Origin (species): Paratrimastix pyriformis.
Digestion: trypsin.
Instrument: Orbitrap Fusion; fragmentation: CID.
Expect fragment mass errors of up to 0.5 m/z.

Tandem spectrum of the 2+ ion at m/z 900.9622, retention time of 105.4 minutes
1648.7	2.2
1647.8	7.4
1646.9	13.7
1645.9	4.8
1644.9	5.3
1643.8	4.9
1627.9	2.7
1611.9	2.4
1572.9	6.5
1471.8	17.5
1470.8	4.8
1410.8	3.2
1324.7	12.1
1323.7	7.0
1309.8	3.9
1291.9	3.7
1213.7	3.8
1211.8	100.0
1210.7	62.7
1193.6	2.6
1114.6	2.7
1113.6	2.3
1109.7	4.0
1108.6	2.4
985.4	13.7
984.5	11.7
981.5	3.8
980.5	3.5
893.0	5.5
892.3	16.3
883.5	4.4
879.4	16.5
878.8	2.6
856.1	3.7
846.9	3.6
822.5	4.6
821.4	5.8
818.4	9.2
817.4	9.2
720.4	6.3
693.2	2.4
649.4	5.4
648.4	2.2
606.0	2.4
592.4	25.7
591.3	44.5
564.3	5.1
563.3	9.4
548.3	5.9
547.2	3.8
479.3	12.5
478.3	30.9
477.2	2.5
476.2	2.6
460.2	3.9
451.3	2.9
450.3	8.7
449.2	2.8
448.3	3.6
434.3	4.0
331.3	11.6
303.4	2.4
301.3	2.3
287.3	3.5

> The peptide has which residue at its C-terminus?
Residue: arginine (R).

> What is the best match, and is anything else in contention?
[TMT6plex]-TFLPEYGATVTGC[Carbamidomethyl]R
Probability correct: 0.99
Competing matches: n/a

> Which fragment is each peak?
a1 303.4
b1 331.3
a2 450.3
b2-18 460.2
y4-17 476.2
b2 478.3
b2+i 479.3
a3 563.3
b3 591.3
y11(2+) 606.0
y6 693.2
b5 817.4
y8 821.4
p-18(2+) 892.3
b6 980.5
y9 984.5
b8 1108.6
y10 1113.6
y11-17 1193.6
y11 1210.7
y12 1323.7
y13 1470.8